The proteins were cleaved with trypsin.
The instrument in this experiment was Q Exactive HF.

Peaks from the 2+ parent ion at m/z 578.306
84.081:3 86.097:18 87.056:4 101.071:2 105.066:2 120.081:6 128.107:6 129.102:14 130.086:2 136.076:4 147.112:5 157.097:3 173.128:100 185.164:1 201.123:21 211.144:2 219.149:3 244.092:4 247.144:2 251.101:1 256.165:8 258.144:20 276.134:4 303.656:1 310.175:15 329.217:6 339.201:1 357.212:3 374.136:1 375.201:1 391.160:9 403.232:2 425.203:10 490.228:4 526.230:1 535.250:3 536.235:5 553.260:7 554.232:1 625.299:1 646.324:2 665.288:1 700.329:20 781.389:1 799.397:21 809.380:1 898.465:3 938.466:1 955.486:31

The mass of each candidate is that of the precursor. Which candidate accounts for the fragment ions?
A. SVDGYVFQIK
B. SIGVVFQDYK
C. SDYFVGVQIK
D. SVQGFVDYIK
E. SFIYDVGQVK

Option B: SIGVVFQDYK.

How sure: 0.99
Labelled peaks:
- K-NH3 immonium, 84.081
- L/I immonium, 86.097
- Q immonium, 101.071
- F immonium, 120.081
- y1-H2O, 129.102
- y1-NH3, 130.086
- Y immonium, 136.076
- y1, 147.112
- GV internal, 157.097
- a2, 173.128
- b2, 201.123
- VF-CO internal, 219.149
- QD internal, 244.092
- VF internal, 247.144
- GVV internal, 256.165
- b3, 258.144
- FQ internal, 276.134
- y2, 310.175
- a4, 329.217
- b4-H2O, 339.201
- b4, 357.212
- VFQ internal, 375.201
- FQD internal, 391.160
- GVVF internal, 403.232
- y3, 425.203
- VFQD internal, 490.228
- y4-H2O, 535.250
- y4-NH3, 536.235
- y4, 553.260
- y5, 700.329
- y6-H2O, 781.389
- y6, 799.397
- y7, 898.465
- y8-NH3, 938.466
- y8, 955.486